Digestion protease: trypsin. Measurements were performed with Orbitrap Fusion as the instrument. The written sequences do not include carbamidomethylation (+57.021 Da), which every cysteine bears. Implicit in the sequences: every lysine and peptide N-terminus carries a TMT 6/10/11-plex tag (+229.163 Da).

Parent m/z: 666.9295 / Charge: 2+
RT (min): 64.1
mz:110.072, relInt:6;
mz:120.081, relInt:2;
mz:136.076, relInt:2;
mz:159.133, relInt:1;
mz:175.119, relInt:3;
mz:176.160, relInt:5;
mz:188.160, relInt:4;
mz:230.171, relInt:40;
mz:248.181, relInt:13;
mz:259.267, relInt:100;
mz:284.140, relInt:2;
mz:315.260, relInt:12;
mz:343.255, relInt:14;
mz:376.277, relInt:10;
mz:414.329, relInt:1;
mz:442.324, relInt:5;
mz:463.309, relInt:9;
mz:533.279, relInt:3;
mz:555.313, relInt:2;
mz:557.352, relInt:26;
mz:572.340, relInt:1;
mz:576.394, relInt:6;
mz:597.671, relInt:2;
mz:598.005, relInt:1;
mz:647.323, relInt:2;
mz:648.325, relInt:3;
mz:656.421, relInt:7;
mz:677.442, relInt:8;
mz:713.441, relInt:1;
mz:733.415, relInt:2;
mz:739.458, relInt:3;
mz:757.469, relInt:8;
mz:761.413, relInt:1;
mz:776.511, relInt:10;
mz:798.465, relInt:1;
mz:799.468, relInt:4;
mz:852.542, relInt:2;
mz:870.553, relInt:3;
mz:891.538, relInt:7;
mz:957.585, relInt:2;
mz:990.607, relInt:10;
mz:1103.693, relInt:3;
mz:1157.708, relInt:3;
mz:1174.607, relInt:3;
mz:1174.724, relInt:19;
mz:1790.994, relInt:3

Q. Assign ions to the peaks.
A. 230.171 cleaved tag, 557.352 b3, 343.255 b1, 315.260 a1, 990.607 y7, 376.277 y1, 776.511 y5, 463.309 y2, 677.442 y4, 757.469 b5, 656.421 b4, 891.538 y6, 576.394 y3, 442.324 b2, 870.553 b6, 739.458 b5-H2O, 957.585 b7, 852.542 b6-H2O, 414.329 a2

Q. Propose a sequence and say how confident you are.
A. IVDVTLSK, very strong, 99%

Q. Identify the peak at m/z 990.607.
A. The ion observed at m/z 990.607 is y7. It represents the last 7 residues (VDVTLSK), charge 1+.